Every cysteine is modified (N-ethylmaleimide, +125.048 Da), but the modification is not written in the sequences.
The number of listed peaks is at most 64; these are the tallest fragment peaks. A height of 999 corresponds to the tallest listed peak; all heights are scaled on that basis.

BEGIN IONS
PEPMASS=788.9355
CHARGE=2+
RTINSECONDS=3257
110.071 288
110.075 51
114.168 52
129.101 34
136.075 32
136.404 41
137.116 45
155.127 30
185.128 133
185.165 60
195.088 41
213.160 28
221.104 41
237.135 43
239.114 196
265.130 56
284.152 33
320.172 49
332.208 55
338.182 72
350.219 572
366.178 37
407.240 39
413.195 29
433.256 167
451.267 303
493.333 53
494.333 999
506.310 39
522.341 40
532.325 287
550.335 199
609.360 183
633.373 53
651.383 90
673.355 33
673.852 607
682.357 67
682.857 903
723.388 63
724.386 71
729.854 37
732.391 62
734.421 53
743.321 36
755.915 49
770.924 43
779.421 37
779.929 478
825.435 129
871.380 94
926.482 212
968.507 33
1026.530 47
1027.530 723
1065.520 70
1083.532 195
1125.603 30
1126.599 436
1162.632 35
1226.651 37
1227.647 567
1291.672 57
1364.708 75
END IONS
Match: IVHTVTTTDDPVIR[Label:13C(6)15N(4)] (confidence 99%)
Mods: a heavy SILAC label on R14 | Formula: C62[13C]6H115N15[15N]4O23 | Calculated mass: 1575.8496 Da | Mass error: +4.3 ppm | Bonds covered: 11 of 13 | Measured neutral mass: 1575.856 Da | Order not fixed by the main ion series: P11-I13
Assignments: {"110.071": "immonium H", "185.128": "y1", "185.165": "a2", "213.160": "b2", "221.104": "internal HT-H2O", "237.135": "internal VH", "239.114": "internal HT", "320.172": "internal VHT-H2O", "332.208": "b3-H2O", "338.182": "internal VHT", "350.219": "b3", "433.256": "b4-H2O", "451.267": "b4", "494.333": "y4", "522.341": "a5", "532.325": "b5-H2O", "550.335": "b5", "609.360": "y5", "633.373": "b6-H2O", "651.383": "b6", "673.852": "y12-H2O++", "682.857": "y12++", "723.388": "y13-H2O++", "724.386": "y6", "732.391": "y13++", "734.421": "b7-H2O", "779.929": "prec-H2O++", "825.435": "y7", "926.482": "y8", "968.507": "b9", "1027.530": "y9", "1065.520": "b10-H2O", "1083.532": "b10", "1126.599": "y10", "1227.647": "y11", "1364.708": "y12"}

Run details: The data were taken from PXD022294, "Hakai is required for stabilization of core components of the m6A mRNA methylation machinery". Species sampled: Drosophila melanogaster. Recorded for this sample: strain: S2R+; material: cells; silac mix: Hakai knockdown (heavy) vs lacZ control knockdown (light), forward. Digested with trypsin. Acquisition: HCD on Q Exactive Plus.